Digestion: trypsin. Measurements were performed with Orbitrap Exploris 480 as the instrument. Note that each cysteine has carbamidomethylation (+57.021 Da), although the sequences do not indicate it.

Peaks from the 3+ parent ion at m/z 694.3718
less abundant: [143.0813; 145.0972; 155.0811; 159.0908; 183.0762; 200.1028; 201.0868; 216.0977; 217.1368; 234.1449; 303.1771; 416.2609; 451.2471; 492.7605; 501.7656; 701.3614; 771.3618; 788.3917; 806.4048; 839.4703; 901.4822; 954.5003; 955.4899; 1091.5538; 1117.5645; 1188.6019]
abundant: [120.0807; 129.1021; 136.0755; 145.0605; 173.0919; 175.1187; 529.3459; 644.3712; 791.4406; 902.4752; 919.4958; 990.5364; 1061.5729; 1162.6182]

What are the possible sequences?
EALKNYSITAAQFDLLQR
Certainty: 0.99

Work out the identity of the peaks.
120.0807 immonium F | 136.0755 immonium Y | 143.0813 int. AA | 173.0919 a2 | 175.1187 y1 | 183.0762 b2-H2O | 200.1028 int. AQ | 201.0868 b2 | 303.1771 y2 | 416.2609 y3 | 451.2471 b8-H2O²⁺ | 501.7656 b9-H2O²⁺ | 529.3459 y4 | 644.3712 y5 | 701.3614 b6-H2O | 788.3917 b7-H2O | 791.4406 y6 | 806.4048 b7 | 901.4822 b8-H2O | 919.4958 b8 | 990.5364 y8 | 1061.5729 y9 | 1162.6182 b11

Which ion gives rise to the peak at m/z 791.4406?
The signal at m/z 791.4406 corresponds to y6, namely the last 6 residues (FDLLQR), charge 1+.

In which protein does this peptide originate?
Transcriptional regulator (Ferpe_0781, H9UBK5), residues 37 to 54.

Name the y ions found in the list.
y1, y2, y3, y4, y5, y6, y8 and y9.